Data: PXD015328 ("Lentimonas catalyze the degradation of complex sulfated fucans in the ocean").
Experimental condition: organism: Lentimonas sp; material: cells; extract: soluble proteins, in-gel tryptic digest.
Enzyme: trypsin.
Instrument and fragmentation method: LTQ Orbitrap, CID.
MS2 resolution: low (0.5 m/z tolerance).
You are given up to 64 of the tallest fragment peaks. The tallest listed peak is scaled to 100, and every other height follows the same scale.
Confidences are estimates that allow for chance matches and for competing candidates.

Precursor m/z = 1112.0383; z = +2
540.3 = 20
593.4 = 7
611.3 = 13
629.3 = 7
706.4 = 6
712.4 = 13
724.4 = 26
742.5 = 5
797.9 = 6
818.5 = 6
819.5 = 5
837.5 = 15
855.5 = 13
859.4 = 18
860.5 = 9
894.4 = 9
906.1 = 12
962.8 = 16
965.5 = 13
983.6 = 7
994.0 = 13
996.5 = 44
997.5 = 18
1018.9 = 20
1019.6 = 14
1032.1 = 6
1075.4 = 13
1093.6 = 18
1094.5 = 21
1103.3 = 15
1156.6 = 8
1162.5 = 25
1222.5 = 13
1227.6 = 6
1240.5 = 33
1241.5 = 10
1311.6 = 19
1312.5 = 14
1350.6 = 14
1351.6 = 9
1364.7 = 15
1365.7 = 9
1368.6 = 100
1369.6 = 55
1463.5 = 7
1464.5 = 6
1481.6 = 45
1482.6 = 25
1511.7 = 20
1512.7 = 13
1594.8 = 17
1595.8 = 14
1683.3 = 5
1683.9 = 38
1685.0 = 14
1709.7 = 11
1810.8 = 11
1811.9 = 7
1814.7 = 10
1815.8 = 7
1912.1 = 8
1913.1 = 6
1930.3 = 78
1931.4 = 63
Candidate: SVILTDILGAEDHFGDMDFK (secure, 99%)
Modified residues: none; Formula: C99H151N23O33S; Monoisotopic mass: 2222.0565 Da; Precursor error: +2.5 ppm; Bonds covered: 12 of 19; Neutral mass: 2222.062 Da
Peak identities: 540.3: y4, 611.3: b6-H2O, 629.3: b6, 712.4: y6, 724.4: b7-H2O, 742.5: b7, 797.9: y14++, 837.5: b8-H2O, 855.5: b8, 859.4: y7, 860.5: y7 iso1, 894.4: b9-H2O, 906.1: y16++, 962.8: y17++, 965.5: b18++ or b10-H2O, 983.6: b10, 996.5: y8, 997.5: y8 iso1, 1094.5: y9-NH3 or b11-H2O, 1103.3: precursor-H2O++, 1222.5: y10-H2O, 1227.6: b12, 1240.5: y10, 1241.5: y10 iso1, 1311.6: y11, 1312.5: y11 iso1, 1350.6: y12-H2O, 1364.7: b13, 1365.7: b13 iso1, 1368.6: y12, 1369.6: y12 iso1, 1481.6: y13, 1482.6: y13 iso1, 1511.7: b14, 1512.7: b14 iso1, 1594.8: y14, 1595.8: y14 iso1, 1683.9: b16, 1685.0: b16 iso1, 1709.7: y15, 1810.8: y16, 1811.9: y16 iso1